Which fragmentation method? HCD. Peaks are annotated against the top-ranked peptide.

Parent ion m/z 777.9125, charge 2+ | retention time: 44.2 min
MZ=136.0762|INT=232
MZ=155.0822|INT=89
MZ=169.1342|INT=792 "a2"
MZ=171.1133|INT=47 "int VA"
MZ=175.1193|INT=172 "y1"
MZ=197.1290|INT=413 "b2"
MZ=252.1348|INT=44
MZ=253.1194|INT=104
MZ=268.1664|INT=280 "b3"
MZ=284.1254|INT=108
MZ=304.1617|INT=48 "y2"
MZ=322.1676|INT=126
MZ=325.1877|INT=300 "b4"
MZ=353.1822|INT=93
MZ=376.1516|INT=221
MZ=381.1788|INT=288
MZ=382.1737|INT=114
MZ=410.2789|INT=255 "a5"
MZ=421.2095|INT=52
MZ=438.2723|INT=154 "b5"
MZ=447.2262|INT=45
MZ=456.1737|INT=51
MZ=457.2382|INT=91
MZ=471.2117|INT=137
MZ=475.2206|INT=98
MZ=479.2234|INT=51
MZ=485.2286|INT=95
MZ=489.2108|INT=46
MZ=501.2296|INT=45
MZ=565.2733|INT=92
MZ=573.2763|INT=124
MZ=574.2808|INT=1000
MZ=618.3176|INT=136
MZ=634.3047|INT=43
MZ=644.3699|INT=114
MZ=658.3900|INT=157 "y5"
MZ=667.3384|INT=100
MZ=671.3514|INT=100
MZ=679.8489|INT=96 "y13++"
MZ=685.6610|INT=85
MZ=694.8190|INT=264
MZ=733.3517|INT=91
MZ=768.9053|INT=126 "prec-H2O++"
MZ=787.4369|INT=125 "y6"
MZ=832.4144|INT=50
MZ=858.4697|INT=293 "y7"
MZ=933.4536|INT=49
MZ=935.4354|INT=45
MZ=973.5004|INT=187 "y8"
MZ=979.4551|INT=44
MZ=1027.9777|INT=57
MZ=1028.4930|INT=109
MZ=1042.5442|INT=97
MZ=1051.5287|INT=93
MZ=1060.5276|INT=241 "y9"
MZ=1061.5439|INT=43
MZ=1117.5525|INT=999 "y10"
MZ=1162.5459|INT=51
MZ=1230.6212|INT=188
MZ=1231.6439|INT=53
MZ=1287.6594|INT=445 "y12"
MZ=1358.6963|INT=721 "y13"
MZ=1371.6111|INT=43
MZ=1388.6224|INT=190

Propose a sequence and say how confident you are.
PVAGLGSDAELQIER - 99%

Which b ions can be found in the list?
b2, b3, b4 and b5.

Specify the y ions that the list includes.
y1, y2, y5, y6, y7, y8, y9, y10, y12 and y13.